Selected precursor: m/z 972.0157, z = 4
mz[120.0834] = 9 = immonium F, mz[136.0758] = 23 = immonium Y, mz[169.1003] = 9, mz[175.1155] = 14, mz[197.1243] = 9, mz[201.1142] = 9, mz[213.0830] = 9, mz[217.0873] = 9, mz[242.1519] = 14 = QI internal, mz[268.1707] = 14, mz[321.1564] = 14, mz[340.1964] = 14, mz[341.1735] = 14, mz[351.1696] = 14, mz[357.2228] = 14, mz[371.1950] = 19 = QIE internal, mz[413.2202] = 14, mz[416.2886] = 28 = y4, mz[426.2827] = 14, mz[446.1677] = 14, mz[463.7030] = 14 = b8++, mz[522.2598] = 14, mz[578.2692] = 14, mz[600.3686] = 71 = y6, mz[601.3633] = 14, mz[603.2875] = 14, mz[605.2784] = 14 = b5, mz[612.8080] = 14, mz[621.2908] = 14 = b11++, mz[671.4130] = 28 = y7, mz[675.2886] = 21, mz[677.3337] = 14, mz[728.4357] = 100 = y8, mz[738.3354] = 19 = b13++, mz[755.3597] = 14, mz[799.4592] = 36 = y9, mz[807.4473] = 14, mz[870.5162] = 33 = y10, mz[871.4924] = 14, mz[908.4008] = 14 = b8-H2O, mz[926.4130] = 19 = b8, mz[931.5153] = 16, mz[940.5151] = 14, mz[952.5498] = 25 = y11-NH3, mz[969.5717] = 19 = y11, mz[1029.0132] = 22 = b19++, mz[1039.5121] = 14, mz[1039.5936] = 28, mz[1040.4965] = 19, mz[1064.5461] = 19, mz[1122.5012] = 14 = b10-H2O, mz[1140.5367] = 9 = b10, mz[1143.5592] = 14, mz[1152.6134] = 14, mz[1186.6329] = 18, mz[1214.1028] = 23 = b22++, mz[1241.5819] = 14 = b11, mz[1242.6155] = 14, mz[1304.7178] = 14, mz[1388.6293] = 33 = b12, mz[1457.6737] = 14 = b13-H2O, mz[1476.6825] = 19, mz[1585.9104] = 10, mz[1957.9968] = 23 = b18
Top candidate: [+42.0106]-ADRGYSFSLTTFSPSGKLVQIEYALAAVAAGAPSVGIK
Certainty: 90%
Calculated mass: 3884.0360 Da | Precursor error: -0.6 ppm | Share of listed intensity explained: 54% | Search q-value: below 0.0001 | Measured neutral mass: 3884.034 Da | Order taken from the database: A1-Y5, S6-S8, L9-T10, P14-L18, Q20-E22, Y23-A27, P33-S34, V35-K38

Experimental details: Sample origin: Cyprinus carpio. Experimental condition: material: skin mucus; treatment: Ichthyophthirius multifiliis exposure by cohabitation; time: 9 days post-exposure; group: exposed 9 days. Proteins were proteolysed with trypsin. Acquisition instrument: TripleTOF 5600.